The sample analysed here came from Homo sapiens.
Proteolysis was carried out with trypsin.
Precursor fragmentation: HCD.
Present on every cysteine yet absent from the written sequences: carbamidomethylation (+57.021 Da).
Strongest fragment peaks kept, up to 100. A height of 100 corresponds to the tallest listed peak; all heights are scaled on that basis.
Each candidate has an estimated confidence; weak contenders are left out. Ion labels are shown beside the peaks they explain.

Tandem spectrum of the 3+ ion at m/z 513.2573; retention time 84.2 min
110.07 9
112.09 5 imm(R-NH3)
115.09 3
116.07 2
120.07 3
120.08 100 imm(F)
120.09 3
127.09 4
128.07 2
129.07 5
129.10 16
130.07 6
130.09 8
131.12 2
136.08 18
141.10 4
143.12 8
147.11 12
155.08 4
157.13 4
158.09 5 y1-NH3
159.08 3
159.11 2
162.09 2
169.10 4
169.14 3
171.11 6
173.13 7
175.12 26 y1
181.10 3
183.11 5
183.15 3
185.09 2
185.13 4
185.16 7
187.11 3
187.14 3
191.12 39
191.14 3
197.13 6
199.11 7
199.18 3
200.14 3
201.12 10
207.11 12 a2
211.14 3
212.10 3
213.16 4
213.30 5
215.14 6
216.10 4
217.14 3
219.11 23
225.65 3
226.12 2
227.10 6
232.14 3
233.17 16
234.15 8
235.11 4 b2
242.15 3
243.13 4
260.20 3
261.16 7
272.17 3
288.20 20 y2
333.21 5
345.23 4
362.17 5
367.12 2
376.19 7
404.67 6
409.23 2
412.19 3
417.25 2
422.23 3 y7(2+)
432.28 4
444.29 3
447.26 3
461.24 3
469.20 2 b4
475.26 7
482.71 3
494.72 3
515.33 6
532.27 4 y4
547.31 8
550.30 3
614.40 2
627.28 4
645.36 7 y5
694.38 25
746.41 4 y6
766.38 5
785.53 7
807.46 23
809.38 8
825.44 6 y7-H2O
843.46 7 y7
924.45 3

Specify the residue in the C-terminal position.
Arginine (R)

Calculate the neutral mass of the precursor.
1536.750 Da, the result of (m/z minus 1.00728) times 3.

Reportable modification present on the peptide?
No, none to report.

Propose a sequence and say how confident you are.
FSFSPEPTLEDIR, 99%

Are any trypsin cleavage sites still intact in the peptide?
Missed cleavages: none.

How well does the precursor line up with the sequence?
m/z calculated: 513.2560. Resulting error: +2.6 ppm.